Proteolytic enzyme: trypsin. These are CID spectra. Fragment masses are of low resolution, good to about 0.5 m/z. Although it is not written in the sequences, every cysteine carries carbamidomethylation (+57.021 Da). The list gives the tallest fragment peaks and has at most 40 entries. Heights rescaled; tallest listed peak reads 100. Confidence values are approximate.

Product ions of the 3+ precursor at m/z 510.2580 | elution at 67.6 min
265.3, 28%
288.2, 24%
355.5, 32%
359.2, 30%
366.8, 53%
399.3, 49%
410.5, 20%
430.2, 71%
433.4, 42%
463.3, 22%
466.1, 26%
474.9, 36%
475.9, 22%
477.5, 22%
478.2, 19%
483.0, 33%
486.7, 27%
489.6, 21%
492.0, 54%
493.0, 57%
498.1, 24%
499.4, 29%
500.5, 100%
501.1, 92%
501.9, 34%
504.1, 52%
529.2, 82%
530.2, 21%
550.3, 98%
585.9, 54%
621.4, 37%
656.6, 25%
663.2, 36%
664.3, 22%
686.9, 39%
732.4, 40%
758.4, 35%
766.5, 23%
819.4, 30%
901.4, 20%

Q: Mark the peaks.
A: 265.3 = y5 2+, 288.2 = y2, 359.2 = y3, 430.2 = y4, 486.7 = y9 2+, 501.1 = b5, 529.2 = y5, 530.2 = y5 iso1, 550.3 = b11 2+, 585.9 = b12 2+, 621.4 = b13 2+, 686.9 = y13 2+, 901.4 = b9

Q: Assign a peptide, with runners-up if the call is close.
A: GVNDDGVDEVVAALR, probability 0.99

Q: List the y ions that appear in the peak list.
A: y2, y3, y4, y5, y9 and y13.